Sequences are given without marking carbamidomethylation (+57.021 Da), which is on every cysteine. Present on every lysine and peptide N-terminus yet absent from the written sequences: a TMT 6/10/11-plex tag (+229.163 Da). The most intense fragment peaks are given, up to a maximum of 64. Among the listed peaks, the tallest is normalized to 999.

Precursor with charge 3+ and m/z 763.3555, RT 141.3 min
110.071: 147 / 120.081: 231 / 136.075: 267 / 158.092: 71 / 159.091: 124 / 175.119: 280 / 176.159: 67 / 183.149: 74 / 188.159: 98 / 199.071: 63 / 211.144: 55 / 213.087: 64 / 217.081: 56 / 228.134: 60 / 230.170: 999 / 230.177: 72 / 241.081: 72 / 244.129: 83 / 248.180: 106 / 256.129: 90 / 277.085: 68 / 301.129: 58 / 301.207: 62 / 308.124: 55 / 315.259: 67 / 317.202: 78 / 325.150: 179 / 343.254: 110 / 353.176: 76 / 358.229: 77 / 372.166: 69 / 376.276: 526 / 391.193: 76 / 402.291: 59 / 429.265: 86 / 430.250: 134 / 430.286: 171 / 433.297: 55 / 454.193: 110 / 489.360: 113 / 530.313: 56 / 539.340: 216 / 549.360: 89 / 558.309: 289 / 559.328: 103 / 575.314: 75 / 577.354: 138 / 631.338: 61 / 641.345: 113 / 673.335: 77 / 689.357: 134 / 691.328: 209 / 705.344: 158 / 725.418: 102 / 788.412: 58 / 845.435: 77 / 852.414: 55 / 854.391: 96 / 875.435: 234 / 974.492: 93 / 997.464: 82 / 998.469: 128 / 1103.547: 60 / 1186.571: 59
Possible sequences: {"AEQM(+15.99)FGEM(+15.99)EVWNAISER": "99%"}
PTMs: oxidation on M4 and oxidation on M8
Calculated monoisotopic mass: 2287.0452 Da
Precursor error: -0.2 ppm
Explained intensity: 43%
Backbone bonds with an ion: 11 of 16
Neutral mass: 2287.045 Da
Peak identities:
| m/z | ion |
|---|---|
| 175.119 | y1 |
| 391.193 | y3 |
| 575.314 | y5 |
| 689.357 | y6 |
| 875.435 | y7 |
| 1103.547 | y9 |
| 301.207 | b1 |
| 430.250 | b2 |
| 558.309 | b3 |
| 705.344 | b4 |
| 852.414 | b5 |
| 158.092 | y1-NH3 |
| 244.129 | y4-NH3^2+ |
| 641.345 | b4-CH4SO |
| 788.412 | b5-CH4SO |
| 845.435 | b6-CH4SO |
| 530.313 | a3 |
| 372.166 | internal WNA |
| 120.081 | Imm-F |
| 159.091 | Imm-W |
| 230.170 | cleaved tag |

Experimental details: The sample is from Sus scrofa domesticus. Experimental condition: material: lung tissue; tmt mix: control and hydrogen sulfide inhalation lung samples; fraction: fraction 4. Proteins were proteolysed with trypsin. The mass spectrometer used was Orbitrap Fusion Lumos, with HCD as the fragmentation method.